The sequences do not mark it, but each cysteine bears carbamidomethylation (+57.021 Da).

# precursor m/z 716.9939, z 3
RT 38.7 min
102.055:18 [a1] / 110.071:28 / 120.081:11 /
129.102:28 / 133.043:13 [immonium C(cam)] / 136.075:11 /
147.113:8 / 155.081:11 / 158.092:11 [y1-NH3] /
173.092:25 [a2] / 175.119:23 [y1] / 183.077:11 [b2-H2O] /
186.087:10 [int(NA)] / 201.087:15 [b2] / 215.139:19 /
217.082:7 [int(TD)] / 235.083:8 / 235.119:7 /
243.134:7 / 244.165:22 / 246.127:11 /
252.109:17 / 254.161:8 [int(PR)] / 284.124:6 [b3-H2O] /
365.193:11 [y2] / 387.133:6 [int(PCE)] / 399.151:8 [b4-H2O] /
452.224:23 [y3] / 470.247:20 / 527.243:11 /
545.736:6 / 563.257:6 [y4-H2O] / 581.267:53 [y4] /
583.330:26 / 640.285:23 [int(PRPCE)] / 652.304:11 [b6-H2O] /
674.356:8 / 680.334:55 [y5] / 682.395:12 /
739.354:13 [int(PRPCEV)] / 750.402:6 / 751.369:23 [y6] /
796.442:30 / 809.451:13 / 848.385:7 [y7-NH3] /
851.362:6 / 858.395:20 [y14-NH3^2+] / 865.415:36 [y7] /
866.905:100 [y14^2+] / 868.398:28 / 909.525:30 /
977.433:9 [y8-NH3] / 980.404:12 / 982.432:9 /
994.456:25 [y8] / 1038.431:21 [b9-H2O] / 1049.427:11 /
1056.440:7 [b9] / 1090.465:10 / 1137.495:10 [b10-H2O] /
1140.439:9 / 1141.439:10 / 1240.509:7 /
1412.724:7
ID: EATDPRPCEVENAVESW[Trp->Kynurenin]R
Reliability: probable, 90%
Could also be: none
Mods: oxidation to kynurenine on W17
Elemental formula: C88H137N27O34S
Theoretical neutral mass: 2147.9542 Da
Cleavages seen: 11 of 17
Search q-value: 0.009
Taxon: Homo sapiens
Precursor neutral mass: 2147.960 Da

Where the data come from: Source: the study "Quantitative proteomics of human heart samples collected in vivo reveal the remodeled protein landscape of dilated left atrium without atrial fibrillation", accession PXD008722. The sample analysed here came from Homo sapiens. Sample details: material: right atrium biopsy; clinical group: mitral valve regurgitation; fraction: 8. Digestion enzyme: trypsin. Run on Q Exactive, fragmented with HCD.